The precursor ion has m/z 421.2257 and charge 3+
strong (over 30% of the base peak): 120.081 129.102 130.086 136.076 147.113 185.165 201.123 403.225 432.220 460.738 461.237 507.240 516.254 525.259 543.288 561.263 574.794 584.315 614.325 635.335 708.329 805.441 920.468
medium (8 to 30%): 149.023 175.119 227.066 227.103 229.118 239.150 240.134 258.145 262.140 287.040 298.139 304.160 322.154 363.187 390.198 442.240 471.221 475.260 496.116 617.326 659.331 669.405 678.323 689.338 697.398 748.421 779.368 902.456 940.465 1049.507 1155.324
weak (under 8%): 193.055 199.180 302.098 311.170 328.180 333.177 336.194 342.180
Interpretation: IVEDGLKGSSEK (prob. 99%)
Modifications: none
Theoretical neutral mass: 1260.6561 Da
Mass error: -0.7 ppm
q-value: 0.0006
Protein match: Uncharacterized protein (SS50377_11143, V6LWA9)
Location: 1712-1723
Taxon: Spironucleus salmonicida
Measured neutral mass: 1260.655 Da
Order taken from the database: G8-S9, S10-E11
Assigned peaks: 129.102 [y1-18], 130.086 [y1-17], 147.113 [y1], 185.165 [a2], 201.123 [int. VE-28], 229.118 [int. VE], 258.145 [y2-18], 302.098 [int. EDG], 363.187 [y3], 403.225 [y8^2+], 460.738 [y9^2+], 507.240 [y5], 516.254 [y10-18^2+], 525.259 [y10^2+], 574.794 [y11^2+], 617.326 [y6-18], 635.335 [y6], 748.421 [y7], 805.441 [y8], 902.456 [y9-18], 920.468 [y9], 1049.507 [y10]

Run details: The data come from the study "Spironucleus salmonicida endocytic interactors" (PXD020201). organism=Spironucleus salmonicida. Protease for the digest: trypsin. The instrument in this experiment was Orbitrap Fusion Lumos.